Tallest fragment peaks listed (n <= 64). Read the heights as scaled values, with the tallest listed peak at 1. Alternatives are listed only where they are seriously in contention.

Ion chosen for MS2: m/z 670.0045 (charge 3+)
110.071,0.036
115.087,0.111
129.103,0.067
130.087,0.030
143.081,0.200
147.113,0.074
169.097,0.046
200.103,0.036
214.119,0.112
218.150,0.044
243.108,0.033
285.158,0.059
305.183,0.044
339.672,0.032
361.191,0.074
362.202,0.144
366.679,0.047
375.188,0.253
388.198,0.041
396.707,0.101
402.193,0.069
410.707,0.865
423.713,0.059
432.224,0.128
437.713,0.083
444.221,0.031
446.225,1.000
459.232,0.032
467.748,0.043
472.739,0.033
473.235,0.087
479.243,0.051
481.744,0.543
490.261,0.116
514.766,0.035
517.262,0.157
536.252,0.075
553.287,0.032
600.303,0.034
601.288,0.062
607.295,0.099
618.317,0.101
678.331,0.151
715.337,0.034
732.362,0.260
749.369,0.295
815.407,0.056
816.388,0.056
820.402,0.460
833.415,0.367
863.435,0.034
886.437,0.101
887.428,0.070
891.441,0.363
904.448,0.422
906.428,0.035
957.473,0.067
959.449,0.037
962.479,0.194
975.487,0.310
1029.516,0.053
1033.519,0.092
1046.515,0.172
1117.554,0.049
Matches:
#1 AQQHAAAAAAAAAATNQQGSAK, probability 0.99
Formula: C81H134N30O30; Cleavages seen: 18 of 21; Source protein: F-box-like/WD repeat-containing protein TBL1XR1 (Tbl1xr1, Q8BHJ5); Location: 104-125; Species: Mus musculus; Termini: one end was not made by the enzyme; Stretches of unproven order: A1-Q2, Q3-A5
Peak labels: 110.071 immonium H; 115.087 int(AA-CO); 129.103 y(1)-H2O; 130.087 y(1)-NH3; 143.081 int(AA); 147.113 y(1); 200.103 b(2); 214.119 int(AAA); 218.150 y(2); 243.108 int(NQ); 285.158 int(AAAA); 305.183 y(3); 339.672 b(7)^2; 362.202 y(4); 375.188 b(8)^2; 402.193 b(9)-NH3^2; 410.707 b(9)^2; 437.713 b(10)-NH3^2; 446.225 b(10)^2; 472.739 b(11)-H2O^2; 473.235 y(5)-NH3; 479.243 y(10)-H2O^2; 481.744 b(11)^2; 490.261 y(5); 514.766 y(11)-H2O^2; 517.262 b(12)^2; 536.252 b(5); 600.303 y(6)-H2O; 601.288 y(6)-NH3; 607.295 b(6); 618.317 y(6); 678.331 b(7); 715.337 y(7)-NH3; 732.362 y(7); 749.369 b(8); 815.407 y(8)-H2O; 816.388 y(8)-NH3; 820.402 b(9); 833.415 y(8); 886.437 y(9)-H2O; 887.428 y(9)-NH3; 891.441 b(10); 904.448 y(9); 957.473 y(10)-H2O; 962.479 b(11); 975.487 y(10); 1033.519 b(12); 1046.515 y(11); 1117.554 y(12)

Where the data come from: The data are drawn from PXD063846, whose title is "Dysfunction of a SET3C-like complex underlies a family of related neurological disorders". The biological material was derived from Mus musculus. Recorded for this sample: strain: Flp-In T-REx 293; material: cells; genotype: TBLR1 knockout; treatment: bait: wild-type TBLR1-mCherry. The digesting enzyme was trypsin. Fragmented using HCD.